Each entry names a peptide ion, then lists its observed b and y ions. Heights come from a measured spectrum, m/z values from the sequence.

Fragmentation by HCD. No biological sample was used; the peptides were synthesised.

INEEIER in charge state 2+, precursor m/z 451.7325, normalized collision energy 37
mz[175.1190]=81 = y1
mz[228.1343]=14 = b2
mz[304.1616]=23 = y2
mz[357.1768]=2 = b3
mz[417.2456]=50 = y3
mz[486.2195]=3 = b4
mz[546.2882]=39 = y4
mz[675.3308]=67 = y5
mz[789.3737]=100 = y6

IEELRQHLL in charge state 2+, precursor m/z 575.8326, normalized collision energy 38
mz[132.1019]=5 = y1
mz[243.1339]=46 = b2
mz[245.1860]=18 = y2
mz[372.1765]=15 = b3
mz[382.2449]=11 = y3
mz[385.2138]=2 = b6^2+
mz[390.2480]=3 = y6^2+
mz[453.7432]=29 = b7^2+
mz[454.7693]=5 = y7^2+
mz[485.2606]=3 = b4
mz[510.2853]=10 = b8^2+
mz[519.2905]=14 = y8^2+
mz[641.3617]=41 = b5
mz[666.4045]=20 = y5
mz[769.4203]=66 = b6
mz[779.4886]=37 = y6
mz[906.4792]=100 = b7
mz[908.5312]=67 = y7
mz[1019.5632]=10 = b8
mz[1037.5739]=69 = y8

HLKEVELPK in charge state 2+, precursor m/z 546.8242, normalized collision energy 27
mz[147.1128]=6 = y1
mz[244.1656]=100 = y2
mz[251.1503]=88 = b2
mz[357.2496]=18 = y3
mz[473.7715]=12 = b8^2+
mz[478.2948]=12 = y8^2+
mz[585.3607]=6 = y5
mz[714.4033]=18 = y6
mz[736.3988]=18 = b6
mz[842.4982]=94 = y7
mz[849.4828]=71 = b7
mz[955.5823]=24 = y8

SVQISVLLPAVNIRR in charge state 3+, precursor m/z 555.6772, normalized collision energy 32
mz[175.1190]=6 = y1
mz[187.1077]=19 = b2
mz[315.1663]=25 = b3
mz[413.2563]=27 = y7^2+
mz[428.2504]=3 = b4
mz[469.7983]=16 = y8^2+
mz[526.3404]=37 = y9^2+
mz[558.3470]=2 = y4
mz[575.8746]=18 = y10^2+
mz[619.3906]=100 = y11^2+
mz[675.9326]=63 = y12^2+
mz[728.4526]=1 = y6
mz[739.9619]=54 = y13^2+
mz[825.5054]=17 = y7
mz[938.5894]=3 = y8
mz[1051.6735]=1 = y9

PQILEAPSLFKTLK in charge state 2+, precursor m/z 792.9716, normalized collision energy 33
mz[147.1128]=4 = y1
mz[226.1186]=100 = b2
mz[260.1969]=4 = y2
mz[339.2027]=47 = b3
mz[361.2445]=7 = y3
mz[452.2867]=10 = b4
mz[489.3395]=7 = y4
mz[581.3293]=6 = b5
mz[636.4079]=6 = y5
mz[652.3665]=7 = b6
mz[663.3768]=1 = b12^2+
mz[749.4920]=2 = y6
mz[836.5240]=2 = y7
mz[933.5768]=33 = y8
mz[1004.6139]=21 = y9
mz[1096.6038]=1 = b10
mz[1133.6565]=20 = y10
mz[1246.7406]=27 = y11
mz[1359.8246]=20 = y12
mz[1487.8832]=1 = y13

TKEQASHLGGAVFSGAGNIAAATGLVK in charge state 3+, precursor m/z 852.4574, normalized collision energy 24
mz[147.1128]=7 = y1
mz[230.1499]=10 = b2
mz[246.1812]=5 = y2
mz[359.1925]=2 = b3
mz[416.2867]=10 = y4
mz[505.2567]=2 = b10^2+
mz[517.3344]=12 = y5
mz[540.7753]=37 = b11^2+
mz[571.8300]=2 = y13^2+
mz[588.3715]=17 = y6
mz[590.3094]=73 = b12^2+
mz[615.3461]=10 = y14^2+
mz[645.3203]=2 = b6
mz[659.4086]=32 = y7
mz[663.8437]=49 = b13^2+
mz[688.8802]=15 = y15^2+
mz[707.3597]=46 = b14^2+
mz[730.4457]=100 = y8
mz[735.8704]=27 = b15^2+
mz[771.3890]=68 = b16^2+
mz[782.3792]=10 = b7
mz[799.8997]=27 = b17^2+
mz[830.9545]=2 = y19^2+
mz[843.5298]=24 = y9
mz[856.9212]=44 = b18^2+
mz[895.4632]=10 = b8
mz[913.4632]=59 = b19^2+
mz[948.9818]=17 = b20^2+
mz[952.4847]=2 = b9
mz[957.5728]=17 = y10
mz[984.5003]=10 = b21^2+
mz[999.5420]=2 = y22^2+
mz[1009.5061]=2 = b10
mz[1014.5942]=49 = y11
mz[1020.0189]=5 = b22^2+
mz[1070.5427]=2 = b23^2+
mz[1080.5432]=7 = b11
mz[1085.6313]=15 = y12
mz[1099.0898]=5 = y24^2+
mz[1142.6528]=32 = y13
mz[1155.5955]=7 = b25^2+
mz[1163.6111]=7 = y25^2+
mz[1179.6117]=17 = b12
mz[1205.1296]=5 = b26^2+
mz[1229.6848]=27 = y14
mz[1326.6801]=7 = b13
mz[1376.7533]=17 = y15
mz[1413.7122]=2 = b14

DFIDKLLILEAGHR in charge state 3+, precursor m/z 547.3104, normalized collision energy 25
mz[156.5926]=1 = y2^2+
mz[175.1190]=8 = y1
mz[185.1033]=3 = y3^2+
mz[220.6219]=9 = y4^2+
mz[263.1026]=32 = b2
mz[285.1432]=9 = y5^2+
mz[312.1779]=5 = y2
mz[341.6852]=43 = y6^2+
mz[369.1993]=39 = y3
mz[376.1867]=7 = b3
mz[398.2272]=11 = y7^2+
mz[423.2420]=5 = b7^2+
mz[440.2365]=72 = y4
mz[454.7693]=1 = y8^2+
mz[479.7840]=11 = b8^2+
mz[491.2137]=4 = b4
mz[511.3113]=2 = y9^2+
mz[536.3260]=9 = b9^2+
mz[569.2791]=100 = y5
mz[575.3588]=11 = y10^2+
mz[600.8474]=7 = b10^2+
mz[619.3086]=3 = b5
mz[632.8723]=41 = y11^2+
mz[636.3659]=2 = b11^2+
mz[682.3631]=60 = y6
mz[689.4142]=82 = y12^2+
mz[732.3926]=18 = b6
mz[733.4061]=10 = b13^2+
mz[795.4471]=13 = y7
mz[845.4767]=61 = b7
mz[908.5312]=5 = y8
mz[958.5608]=56 = b8
mz[1021.6153]=2 = y9
mz[1071.6449]=10 = b9
mz[1200.6875]=1 = b10

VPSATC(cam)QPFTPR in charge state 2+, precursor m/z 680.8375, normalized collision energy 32
mz[175.1190]=4 = y1
mz[197.1284]=18 = b2
mz[272.1717]=29 = y2
mz[284.1605]=12 = b3
mz[355.1976]=7 = b4
mz[373.2194]=11 = y3
mz[453.2185]=1 = y7^2+
mz[456.2453]=3 = b5
mz[503.7424]=2 = y8^2+
mz[520.2878]=4 = y4
mz[539.2609]=1 = y9^2+
mz[582.7770]=1 = y10^2+
mz[616.2759]=3 = b6
mz[617.3406]=81 = y5
mz[631.3033]=100 = y11^2+
mz[744.3345]=5 = b7
mz[745.3992]=23 = y6
mz[905.4298]=39 = y7
mz[988.4557]=3 = b9
mz[1006.4775]=45 = y8
mz[1077.5146]=32 = y9
mz[1164.5466]=71 = y10
mz[1261.5994]=13 = y11